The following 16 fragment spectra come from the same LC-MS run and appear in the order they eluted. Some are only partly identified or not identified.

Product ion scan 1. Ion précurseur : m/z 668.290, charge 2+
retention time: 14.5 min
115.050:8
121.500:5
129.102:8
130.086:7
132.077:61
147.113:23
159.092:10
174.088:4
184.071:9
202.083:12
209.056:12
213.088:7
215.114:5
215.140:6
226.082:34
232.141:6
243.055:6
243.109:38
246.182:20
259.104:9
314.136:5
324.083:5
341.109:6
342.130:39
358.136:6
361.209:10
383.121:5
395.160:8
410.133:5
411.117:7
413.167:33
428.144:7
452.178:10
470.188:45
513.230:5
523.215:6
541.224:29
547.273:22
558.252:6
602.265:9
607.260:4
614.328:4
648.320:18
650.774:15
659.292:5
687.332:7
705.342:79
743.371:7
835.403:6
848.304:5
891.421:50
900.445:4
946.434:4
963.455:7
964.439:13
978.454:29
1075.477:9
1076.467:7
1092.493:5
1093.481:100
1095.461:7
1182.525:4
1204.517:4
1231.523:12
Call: NQN[Deamidated]SWGTGEDVK, fairly confident
Mods: deamidation on N3; Chemical formula: C55H82N16O23; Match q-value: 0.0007; Neutral mass: 1334.565 Da
Identified fragments: {"y1": 147.113, "y2": 246.182, "y3": 361.209, "y5": 547.273, "y6": 648.320, "y7": 705.342, "y8": 891.421, "y9": 978.454, "y10": 1093.481, "b2": 243.109, "b3": 358.136, "y1-H2O": 129.102, "y1-NH3": 130.086, "y7-H2O": 687.332, "y10-H2O": 1075.477, "y11-NH3": 1204.517, "y11-H2O^2": 602.265, "b2-NH3": 226.082, "b3-NH3": 341.109, "b4-NH3": 428.144, "a2": 215.114, "p-H2O^2": 659.292, "Imm-W": 159.092}

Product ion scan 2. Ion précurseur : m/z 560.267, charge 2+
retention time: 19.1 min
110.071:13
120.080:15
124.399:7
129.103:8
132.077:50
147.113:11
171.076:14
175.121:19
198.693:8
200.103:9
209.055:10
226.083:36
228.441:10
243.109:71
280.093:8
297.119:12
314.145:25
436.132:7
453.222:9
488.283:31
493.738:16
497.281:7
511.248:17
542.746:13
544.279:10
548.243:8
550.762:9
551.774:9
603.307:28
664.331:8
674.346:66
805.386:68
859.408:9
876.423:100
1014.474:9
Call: NQAMADALER selected as M+1, confident
Mods: none; Chemical formula: C44H75N15O17S; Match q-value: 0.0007; Neutral mass: 1118.519 Da (M+1 peak)
Identified fragments: {"y1": 175.121, "y4": 488.283, "y5": 603.307, "y6": 674.346, "y7": 805.386, "y8": 876.423, "b2": 243.109, "b3": 314.145, "y9-H2O^2": 493.738, "b2-NH3": 226.083, "b3-NH3": 297.119, "p-H2O^2": 550.762, "internal QA": 200.103}

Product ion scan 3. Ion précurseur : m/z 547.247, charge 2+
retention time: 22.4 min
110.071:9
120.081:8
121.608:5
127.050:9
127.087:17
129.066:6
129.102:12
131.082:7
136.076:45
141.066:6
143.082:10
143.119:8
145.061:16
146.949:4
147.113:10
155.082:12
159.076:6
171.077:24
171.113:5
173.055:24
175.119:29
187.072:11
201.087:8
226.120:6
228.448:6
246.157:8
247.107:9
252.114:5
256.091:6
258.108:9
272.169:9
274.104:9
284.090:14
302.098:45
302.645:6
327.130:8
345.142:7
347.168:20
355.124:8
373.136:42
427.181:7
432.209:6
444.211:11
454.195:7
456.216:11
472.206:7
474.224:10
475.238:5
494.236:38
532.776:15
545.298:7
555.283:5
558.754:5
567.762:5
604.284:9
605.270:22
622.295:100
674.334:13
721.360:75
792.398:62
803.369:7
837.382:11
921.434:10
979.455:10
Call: N[Deamidated]GEAVQFGDR, confident
Mods: deamidation on N1; Chemical formula: C45H68N14O18; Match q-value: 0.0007; Neutral mass: 1092.479 Da
Identified fragments: {"y1": 175.119, "y3": 347.168, "y4": 494.236, "y5": 622.295, "y6": 721.360, "y7": 792.398, "y8": 921.434, "b2": 173.055, "b3": 302.098, "b4": 373.136, "b5": 472.206, "y5-H2O": 604.284, "y5-NH3": 605.270, "y5-H2O^2": 302.645, "b3-H2O": 284.090, "b4-H2O": 355.124, "b5-H2O": 454.195, "a2": 145.061, "a3": 274.104, "a4": 345.142, "a5": 444.211, "internal AV-CO": 143.119, "internal GE-CO": 159.076, "internal AV": 171.113, "internal GE": 187.072, "internal EA": 201.087, "internal GEA": 258.108, "Imm-F": 120.081}

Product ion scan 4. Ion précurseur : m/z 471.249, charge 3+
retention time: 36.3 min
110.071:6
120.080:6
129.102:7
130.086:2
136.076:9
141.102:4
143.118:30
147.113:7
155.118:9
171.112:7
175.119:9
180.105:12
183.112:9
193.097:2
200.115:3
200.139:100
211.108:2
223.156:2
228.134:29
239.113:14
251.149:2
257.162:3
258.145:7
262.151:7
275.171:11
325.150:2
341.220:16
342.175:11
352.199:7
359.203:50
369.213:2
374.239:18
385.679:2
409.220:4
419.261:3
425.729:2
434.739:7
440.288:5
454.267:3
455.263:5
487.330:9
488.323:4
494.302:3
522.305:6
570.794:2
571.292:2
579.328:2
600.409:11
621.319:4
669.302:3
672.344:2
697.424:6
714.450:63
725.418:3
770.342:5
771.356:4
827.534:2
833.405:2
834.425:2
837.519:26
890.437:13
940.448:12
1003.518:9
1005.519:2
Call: GITHIGYT[Dehydrated]DLPSR, tentative / GITHIGYTD[Dehydrated]LPSR, doubtful
Neutral mass: 1410.725 Da
Identified fragments (best match): {"y1": 175.119, "y2": 262.151, "y3": 359.203, "y3^2": 180.105, "y8": 890.437, "y9": 1003.518, "y10^2": 570.794, "y11^2": 621.319, "b2": 171.112, "b4": 409.220, "b5": 522.305, "b6": 579.328, "b9": 940.448, "y3-NH3": 342.175, "y4-NH3": 455.263, "y4-NH3^2": 228.134, "a2": 143.118, "internal ITH": 352.199, "Imm-H": 110.071, "Imm-Y": 136.076, "y10^2 iso1": 571.292}

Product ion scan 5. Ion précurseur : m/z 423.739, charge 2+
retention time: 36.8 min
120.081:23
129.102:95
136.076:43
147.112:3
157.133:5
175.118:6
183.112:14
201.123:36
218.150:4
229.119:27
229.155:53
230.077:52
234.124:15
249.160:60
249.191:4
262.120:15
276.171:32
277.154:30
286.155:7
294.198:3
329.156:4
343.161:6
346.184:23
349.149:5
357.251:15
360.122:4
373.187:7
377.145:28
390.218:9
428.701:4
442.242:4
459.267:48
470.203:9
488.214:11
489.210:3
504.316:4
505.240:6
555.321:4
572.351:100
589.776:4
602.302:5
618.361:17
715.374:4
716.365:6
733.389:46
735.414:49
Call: IDNFKPL, confident
Mods: none; Chemical formula: C40H63N9O11; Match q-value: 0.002; Neutral mass: 845.463 Da; Termini: one end was not made by the enzyme
Identified fragments: {"y2": 229.155, "y3": 357.251, "y4": 504.316, "y5": 618.361, "y6": 733.389, "b2": 229.119, "b3": 343.161, "b6": 715.374, "y6-NH3": 716.365, "a2": 201.123, "internal DNF": 377.145, "internal DNFK": 505.240, "Imm-F": 120.081}

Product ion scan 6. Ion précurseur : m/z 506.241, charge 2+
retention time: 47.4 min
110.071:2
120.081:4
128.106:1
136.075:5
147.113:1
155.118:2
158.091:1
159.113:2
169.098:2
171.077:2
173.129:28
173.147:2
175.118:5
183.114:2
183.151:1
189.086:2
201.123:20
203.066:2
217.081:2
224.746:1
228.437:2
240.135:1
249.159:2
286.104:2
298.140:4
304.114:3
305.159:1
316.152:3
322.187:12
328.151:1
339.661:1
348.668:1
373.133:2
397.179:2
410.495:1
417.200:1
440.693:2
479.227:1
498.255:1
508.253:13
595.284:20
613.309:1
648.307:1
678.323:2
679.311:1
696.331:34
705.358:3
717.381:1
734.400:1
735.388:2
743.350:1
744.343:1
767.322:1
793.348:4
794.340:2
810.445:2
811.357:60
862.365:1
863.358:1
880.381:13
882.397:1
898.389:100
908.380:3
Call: ISDTSGEFR, confident
Mods: none; Chemical formula: C42H66N12O17; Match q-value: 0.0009; Neutral mass: 1010.467 Da; Termini: one end was not made by the enzyme
Identified fragments: {"y1": 175.118, "y2": 322.187, "y4": 508.253, "y5": 595.284, "y5^2": 298.140, "y6": 696.331, "y6^2": 348.668, "y7": 811.357, "y8": 898.389, "b2": 201.123, "b3": 316.152, "b4": 417.200, "y1-NH3": 158.091, "y2-NH3": 305.159, "y6-H2O": 678.323, "y6-NH3": 679.311, "y6-H2O^2": 339.661, "y7-H2O": 793.348, "y7-NH3": 794.340, "y7-H2O^2": 397.179, "y8-H2O": 880.381, "y8-H2O^2": 440.693, "b2-H2O": 183.114, "a2": 173.129, "internal TS-H2O": 171.077, "internal TS": 189.086, "internal SD": 203.066, "internal DT": 217.081, "internal SDT-H2O": 286.104, "internal SDT": 304.114, "Imm-F": 120.081}

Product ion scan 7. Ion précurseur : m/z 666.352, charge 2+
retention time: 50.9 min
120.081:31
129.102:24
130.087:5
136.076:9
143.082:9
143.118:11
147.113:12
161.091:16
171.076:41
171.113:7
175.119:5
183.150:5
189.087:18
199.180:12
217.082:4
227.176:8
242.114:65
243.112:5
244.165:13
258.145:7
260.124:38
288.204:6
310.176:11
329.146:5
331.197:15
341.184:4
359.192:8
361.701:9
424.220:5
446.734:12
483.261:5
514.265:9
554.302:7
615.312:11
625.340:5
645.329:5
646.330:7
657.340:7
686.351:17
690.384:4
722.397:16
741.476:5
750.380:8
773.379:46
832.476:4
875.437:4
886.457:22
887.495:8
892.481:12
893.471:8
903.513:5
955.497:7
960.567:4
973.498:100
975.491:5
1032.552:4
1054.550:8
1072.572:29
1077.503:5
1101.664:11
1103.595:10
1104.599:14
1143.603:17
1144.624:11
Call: TSAVSLSATGFYK, fairly confident
Mods: none; Chemical formula: C60H94N14O20; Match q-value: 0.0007; Neutral mass: 1330.689 Da; Termini: one end was not made by the enzyme
Identified fragments: {"y1": 147.113, "y2": 310.176, "y4": 514.265, "y5": 615.312, "y6": 686.351, "y7": 773.379, "y8": 886.457, "y9": 973.498, "y10": 1072.572, "y11": 1143.603, "b2": 189.087, "b3": 260.124, "b4": 359.192, "b10": 875.437, "y1-H2O": 129.102, "y1-NH3": 130.087, "y9-H2O": 955.497, "y10-H2O": 1054.550, "b2-H2O": 171.076, "b3-H2O": 242.114, "b4-H2O": 341.184, "a2": 161.091, "a4": 331.197, "p-H2O^2": 657.340, "internal AV-CO": 143.118, "internal AV": 171.113, "internal SAV": 258.145, "Imm-F": 120.081, "Imm-Y": 136.076}

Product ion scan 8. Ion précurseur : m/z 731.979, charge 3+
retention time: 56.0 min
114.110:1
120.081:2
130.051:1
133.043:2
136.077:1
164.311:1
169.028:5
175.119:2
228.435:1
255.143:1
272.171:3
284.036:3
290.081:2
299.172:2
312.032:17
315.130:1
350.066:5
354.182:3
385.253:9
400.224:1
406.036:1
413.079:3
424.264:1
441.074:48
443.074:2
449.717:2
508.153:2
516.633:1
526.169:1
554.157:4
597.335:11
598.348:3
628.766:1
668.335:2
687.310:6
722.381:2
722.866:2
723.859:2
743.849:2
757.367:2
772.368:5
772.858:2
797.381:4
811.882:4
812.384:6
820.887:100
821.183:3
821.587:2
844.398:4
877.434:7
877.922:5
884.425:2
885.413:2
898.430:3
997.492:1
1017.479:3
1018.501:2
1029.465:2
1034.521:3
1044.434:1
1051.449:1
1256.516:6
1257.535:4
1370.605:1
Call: C[Trioxidation]C[Carbamidomethyl]ELPGLRDEESC[Carbamidomethyl]PDLPR, fairly confident
Mods: trioxidation on C1, carbamidomethylation on C2 and carbamidomethylation on C13; Chemical formula: C86H140N26O35S3; Neutral mass: 2192.915 Da
Identified fragments: {"y1": 175.119, "y2": 272.171, "y3": 385.253, "y5": 597.335, "y5^2": 299.172, "y6": 757.367, "y7": 844.398, "y11^2": 687.310, "y12^2": 743.849, "y13^2": 772.368, "y14^2": 820.887, "y15^2": 877.434, "b2": 312.032, "b3": 441.074, "b4": 554.157, "y2-NH3": 255.143, "y14-H2O^2": 811.882, "a2": 284.036, "a3": 413.079, "internal C[Carbamidomethyl]E": 290.081, "internal PGLR": 424.264, "internal PGLRDE": 668.335, "Imm-C(cam)": 133.043, "y14-H2O^2 iso1": 812.384}

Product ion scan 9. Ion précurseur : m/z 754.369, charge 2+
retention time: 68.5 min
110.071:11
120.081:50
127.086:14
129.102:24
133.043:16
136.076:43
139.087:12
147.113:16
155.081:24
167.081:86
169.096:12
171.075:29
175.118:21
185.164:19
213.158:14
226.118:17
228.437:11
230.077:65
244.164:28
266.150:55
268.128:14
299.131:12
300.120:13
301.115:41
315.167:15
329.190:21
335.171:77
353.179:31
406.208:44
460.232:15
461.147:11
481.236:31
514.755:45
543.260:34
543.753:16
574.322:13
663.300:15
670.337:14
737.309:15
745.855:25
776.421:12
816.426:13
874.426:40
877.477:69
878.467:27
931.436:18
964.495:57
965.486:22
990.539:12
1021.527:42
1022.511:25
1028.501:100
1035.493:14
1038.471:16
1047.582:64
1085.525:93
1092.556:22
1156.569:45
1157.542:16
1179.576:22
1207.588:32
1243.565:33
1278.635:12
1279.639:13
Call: N[Deamidated]NAC[Carbamidomethyl]GITNLASFPK, tentative / NN[Deamidated]AC[Carbamidomethyl]GITNLASFPK, tentative
Neutral mass: 1506.723 Da
Identified fragments (best match): {"y1": 147.113, "y2": 244.164, "y7": 776.421, "y8": 877.477, "y10": 1047.582, "y12": 1278.635, "b2": 230.077, "b3": 301.115, "b4": 461.147, "y1-H2O": 129.102, "p-NH3^2": 745.855, "Imm-F": 120.081, "Imm-C(cam)": 133.043, "y12 iso1": 1279.639}

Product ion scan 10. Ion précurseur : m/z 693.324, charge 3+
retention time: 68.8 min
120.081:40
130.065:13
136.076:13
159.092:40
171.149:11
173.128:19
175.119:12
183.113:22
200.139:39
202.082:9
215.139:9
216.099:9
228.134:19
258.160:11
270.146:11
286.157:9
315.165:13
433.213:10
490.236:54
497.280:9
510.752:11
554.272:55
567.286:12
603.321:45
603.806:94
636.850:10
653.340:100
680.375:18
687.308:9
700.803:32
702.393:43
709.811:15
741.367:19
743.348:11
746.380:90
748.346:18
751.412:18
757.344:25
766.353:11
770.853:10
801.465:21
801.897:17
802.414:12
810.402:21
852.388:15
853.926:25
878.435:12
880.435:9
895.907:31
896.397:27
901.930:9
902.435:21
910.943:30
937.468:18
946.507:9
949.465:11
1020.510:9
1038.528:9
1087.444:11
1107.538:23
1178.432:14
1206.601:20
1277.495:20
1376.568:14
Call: SSLSYEDVDC[Carbamidomethyl]VVVIGGNSR with a sodium ion in place of a proton (+21.982 Da) (unlocalised), fairly confident
Neutral mass: 2076.950 Da
Identified fragments: {"y1": 175.119, "y4": 433.213, "y5": 490.236, "y6": 603.321, "y7": 702.393, "y8": 801.465, "y14^2": 770.853, "y15^2": 852.388, "y16^2": 895.907, "b10": 1178.432, "b11": 1277.495, "b12": 1376.568, "b3-H2O": 270.146, "p-H2O^3": 687.308, "internal IGG": 228.134, "Imm-Y": 136.076}

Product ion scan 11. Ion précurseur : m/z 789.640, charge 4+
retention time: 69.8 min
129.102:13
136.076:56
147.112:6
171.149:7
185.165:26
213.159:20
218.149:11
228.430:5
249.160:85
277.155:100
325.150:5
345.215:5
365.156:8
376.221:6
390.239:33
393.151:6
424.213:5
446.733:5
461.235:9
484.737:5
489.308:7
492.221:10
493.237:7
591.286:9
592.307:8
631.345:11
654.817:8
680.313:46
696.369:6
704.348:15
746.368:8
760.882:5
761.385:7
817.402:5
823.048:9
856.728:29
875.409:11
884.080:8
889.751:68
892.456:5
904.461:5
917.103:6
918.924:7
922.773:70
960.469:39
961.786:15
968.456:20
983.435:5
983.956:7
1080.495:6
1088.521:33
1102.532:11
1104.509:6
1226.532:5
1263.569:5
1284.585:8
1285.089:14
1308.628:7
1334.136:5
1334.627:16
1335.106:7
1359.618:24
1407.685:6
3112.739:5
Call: YLIVVT[Dehydrated]DGHPLEGYKEPC[Carbamidomethyl]GGLEDAVNEAK, tentative / YLIVVTD[Dehydrated]GHPLEGYKEPC[Carbamidomethyl]GGLEDAVNEAK, tentative
Neutral mass: 3154.531 Da
Identified fragments (best match): {"y1": 147.112, "y2": 218.149, "y4": 461.235, "y6": 631.345, "y7": 746.368, "y8": 875.409, "y11": 1102.532, "y13": 1359.618, "y13^2": 680.313, "y17^2": 918.924, "y20^2": 1088.521, "y24^2": 1284.585, "y24^3": 856.728, "y25^3": 889.751, "y26^3": 922.773, "y27^3": 960.469, "b2": 277.155, "b3": 390.239, "b4": 489.308, "b19^3": 704.348, "y1-H2O": 129.102, "b14-H2O^2": 761.385, "a2": 249.160, "internal IV-CO": 185.165, "internal IV": 213.159, "internal T[Dehydrated]DGH": 393.151, "Imm-Y": 136.076, "y24^2 iso1": 1285.089}

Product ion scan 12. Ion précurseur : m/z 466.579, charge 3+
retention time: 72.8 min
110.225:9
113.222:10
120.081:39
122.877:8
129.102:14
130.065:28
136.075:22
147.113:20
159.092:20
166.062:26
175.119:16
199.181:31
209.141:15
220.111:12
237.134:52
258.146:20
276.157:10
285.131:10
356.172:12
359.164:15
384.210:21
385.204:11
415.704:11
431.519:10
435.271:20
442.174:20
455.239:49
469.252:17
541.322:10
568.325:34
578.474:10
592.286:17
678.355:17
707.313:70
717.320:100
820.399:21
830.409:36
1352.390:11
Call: VHFALLGT[Dehydrated]WDEK, tentative / VHFALLGTWD[Dehydrated]EK, doubtful
Neutral mass: 1396.715 Da
Identified fragments (best match): {"y1": 147.113, "y2": 276.157, "y6": 717.320, "y6^2": 359.164, "y7": 830.409, "y7^2": 415.704, "b2": 237.134, "b3": 384.210, "b4": 455.239, "b5": 568.325, "y1-H2O": 129.102, "y2-H2O": 258.146, "y2-NH3^2": 130.065, "a2": 209.141, "internal HFA": 356.172, "internal GT[Dehydrated]WD": 442.174, "internal HFAL": 469.252, "Imm-F": 120.081, "Imm-W": 159.092}

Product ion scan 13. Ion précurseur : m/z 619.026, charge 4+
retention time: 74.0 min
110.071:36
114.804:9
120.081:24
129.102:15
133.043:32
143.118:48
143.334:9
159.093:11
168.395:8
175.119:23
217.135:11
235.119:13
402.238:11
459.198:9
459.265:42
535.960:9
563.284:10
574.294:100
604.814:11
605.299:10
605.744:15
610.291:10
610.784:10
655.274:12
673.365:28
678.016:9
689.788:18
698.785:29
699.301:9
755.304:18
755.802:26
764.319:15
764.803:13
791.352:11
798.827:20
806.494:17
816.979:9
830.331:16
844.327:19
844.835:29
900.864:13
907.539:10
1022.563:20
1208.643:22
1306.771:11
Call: HPDEM[Oxidation]FWNHVSMC[Carbamidomethyl]IVN[Deamidated]GGGIR, fairly confident
Mods: oxidation on M5, carbamidomethylation on C13 and deamidation on N16; Chemical formula: C106H157N31O32S3; Neutral mass: 2472.075 Da
Identified fragments: {"y1": 175.119, "y4": 402.238, "y5": 459.265, "y6": 574.294, "y7": 673.365, "b2": 235.119, "b9^2": 605.744, "b10^2": 655.274, "b11^2": 698.785, "b12^2": 764.319, "b13^2": 844.327, "b14^2": 900.864, "b11-H2O^2": 689.788, "b12-H2O^2": 755.304, "b12-NH3^2": 755.802, "Imm-H": 110.071, "Imm-F": 120.081, "Imm-C(cam)": 133.043, "Imm-W": 159.093, "b13^2 iso1": 844.835}

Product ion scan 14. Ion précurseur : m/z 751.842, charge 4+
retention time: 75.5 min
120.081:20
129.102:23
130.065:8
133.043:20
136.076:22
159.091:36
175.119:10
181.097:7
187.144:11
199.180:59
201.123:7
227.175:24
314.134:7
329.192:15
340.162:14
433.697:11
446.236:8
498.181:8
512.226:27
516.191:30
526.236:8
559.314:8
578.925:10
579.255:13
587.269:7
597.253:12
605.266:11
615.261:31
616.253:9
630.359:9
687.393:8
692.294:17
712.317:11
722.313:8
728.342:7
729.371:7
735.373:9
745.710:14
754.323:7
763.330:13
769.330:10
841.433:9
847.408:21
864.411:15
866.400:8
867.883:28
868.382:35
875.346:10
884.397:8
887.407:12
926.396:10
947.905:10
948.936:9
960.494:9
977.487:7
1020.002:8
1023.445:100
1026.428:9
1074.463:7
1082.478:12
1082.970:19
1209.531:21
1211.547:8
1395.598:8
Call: IIPSESDVPTAC[Carbamidomethyl]PNQWWPYAGHC[Carbamidomethyl]YR, fairly confident
Mods: carbamidomethylation on C12 and carbamidomethylation on C23; Chemical formula: C135H190N36O39S2; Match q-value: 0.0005; Neutral mass: 3003.339 Da; Termini: one end was not made by the enzyme
Identified fragments: {"y1": 175.119, "y5": 692.294, "y6": 763.330, "y7": 926.396, "y8": 1023.445, "y8^2": 512.226, "y9": 1209.531, "y9^2": 605.266, "y10": 1395.598, "y13^2": 867.883, "y13^3": 578.925, "y14^2": 947.905, "y17^2": 1082.478, "b2": 227.175, "b8": 841.433, "a2": 199.180, "internal PSE": 314.134, "internal PNQ": 340.162, "internal PSESD": 516.191, "internal PSESDV": 615.261, "internal PNQWW": 712.317, "Imm-C(cam)": 133.043, "Imm-Y": 136.076, "Imm-W": 159.091, "y13^3 iso1": 579.255, "y13^2 iso1": 868.382}

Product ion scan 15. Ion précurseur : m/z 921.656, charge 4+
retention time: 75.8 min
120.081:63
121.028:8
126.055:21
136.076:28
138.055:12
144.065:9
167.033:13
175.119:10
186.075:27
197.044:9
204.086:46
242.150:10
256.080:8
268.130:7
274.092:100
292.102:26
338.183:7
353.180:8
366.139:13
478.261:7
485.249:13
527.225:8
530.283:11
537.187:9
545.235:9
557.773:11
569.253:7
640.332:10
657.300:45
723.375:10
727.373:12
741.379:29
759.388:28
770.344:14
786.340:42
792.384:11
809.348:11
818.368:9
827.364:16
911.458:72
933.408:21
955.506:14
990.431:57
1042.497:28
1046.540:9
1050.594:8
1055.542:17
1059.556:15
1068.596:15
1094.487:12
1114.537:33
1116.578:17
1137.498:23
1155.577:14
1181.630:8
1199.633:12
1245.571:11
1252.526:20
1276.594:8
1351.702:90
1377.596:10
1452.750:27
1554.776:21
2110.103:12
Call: unknown
Neutral mass: 3682.595 Da

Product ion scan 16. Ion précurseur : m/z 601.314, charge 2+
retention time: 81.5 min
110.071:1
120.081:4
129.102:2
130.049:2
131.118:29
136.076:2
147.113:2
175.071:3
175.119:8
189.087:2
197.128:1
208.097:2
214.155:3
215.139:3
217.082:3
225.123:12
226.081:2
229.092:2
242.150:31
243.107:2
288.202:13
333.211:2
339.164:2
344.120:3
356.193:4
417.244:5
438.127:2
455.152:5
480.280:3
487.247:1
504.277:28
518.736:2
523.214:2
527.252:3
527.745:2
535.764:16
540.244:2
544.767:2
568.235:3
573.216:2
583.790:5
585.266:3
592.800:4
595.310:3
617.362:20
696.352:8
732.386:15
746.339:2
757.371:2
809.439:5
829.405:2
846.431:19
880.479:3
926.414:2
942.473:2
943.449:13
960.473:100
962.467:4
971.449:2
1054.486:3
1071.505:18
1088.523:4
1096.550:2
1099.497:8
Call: LQNNDISELR, confident
Mods: none; Chemical formula: C49H84N16O19; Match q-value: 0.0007; Neutral mass: 1200.613 Da; Termini: one end was not made by the enzyme
Identified fragments: {"y1": 175.119, "y2": 288.202, "y3": 417.244, "y4": 504.277, "y5": 617.362, "y6": 732.386, "y7": 846.431, "y8": 960.473, "y9": 1088.523, "y9^2": 544.767, "b2": 242.150, "b3": 356.193, "b5": 585.266, "y4-NH3": 487.247, "y7-NH3": 829.405, "y8-NH3": 943.449, "y9-NH3": 1071.505, "y9-H2O^2": 535.764, "b2-NH3": 225.123, "b3-NH3": 339.164, "b5-NH3": 568.235, "a2": 214.155, "p-NH3^2": 592.800, "internal SE-CO": 189.087, "internal SE": 217.082, "internal NN": 229.092, "internal QN": 243.107, "internal NND": 344.120}

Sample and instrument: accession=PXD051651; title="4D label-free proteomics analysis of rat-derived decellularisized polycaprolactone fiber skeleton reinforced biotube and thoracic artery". Organism: Rattus norvegicus. The peptides come from proteins digested with trypsin. Fragmentation: HCD; instrument: Orbitrap Fusion.